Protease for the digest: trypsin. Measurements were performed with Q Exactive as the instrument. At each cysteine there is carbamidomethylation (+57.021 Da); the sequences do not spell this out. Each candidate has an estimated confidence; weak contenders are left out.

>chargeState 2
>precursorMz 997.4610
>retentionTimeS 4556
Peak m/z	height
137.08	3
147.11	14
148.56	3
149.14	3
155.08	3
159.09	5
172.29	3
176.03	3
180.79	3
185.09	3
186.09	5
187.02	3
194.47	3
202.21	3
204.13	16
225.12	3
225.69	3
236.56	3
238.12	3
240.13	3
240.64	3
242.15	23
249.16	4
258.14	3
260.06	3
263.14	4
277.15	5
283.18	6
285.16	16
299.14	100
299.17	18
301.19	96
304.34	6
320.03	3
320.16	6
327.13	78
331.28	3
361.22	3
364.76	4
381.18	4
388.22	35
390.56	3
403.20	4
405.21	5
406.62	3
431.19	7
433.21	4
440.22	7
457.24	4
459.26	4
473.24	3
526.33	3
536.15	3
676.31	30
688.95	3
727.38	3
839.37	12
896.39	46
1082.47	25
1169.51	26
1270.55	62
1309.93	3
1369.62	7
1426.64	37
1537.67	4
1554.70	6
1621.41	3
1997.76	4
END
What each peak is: 147.11 [y1], 204.13 [y2], 301.19 [y3], 388.22 [y4], 459.26 [y5], 676.31 [y7], 839.37 [y8], 896.39 [y9], 1082.47 [y10], 1169.51 [y11], 1270.55 [y12], 1369.62 [y13], 1426.64 [y14], 1554.70 [y15], 327.13 [b2], 440.22 [b3], 283.18 [y3-H2O], 1537.67 [y15-NH3], 299.14 [a2], 155.08 [int(PG)], 185.09 [int(SP)], 186.09 [int(QG)], 240.13 [int(GVT-H2O)], 242.15 [int(LQ)], 249.16 [int(YL-CO)], 258.14 [int(GVT)], 277.15 [int(YL)], 285.16 [int(QGV)], 299.17 [int(LQG)], 405.21 [int(YLQ)], 159.09 [Imm-W]
Call: YYLQGVTSWGYGCASPGK (very high, 99%)
Modified residues: only the fixed ones
Mass error: +1.7 ppm
Explained intensity: 84%
Bonds covered: 15 of 17
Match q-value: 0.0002
Order taken from the database: G12-C13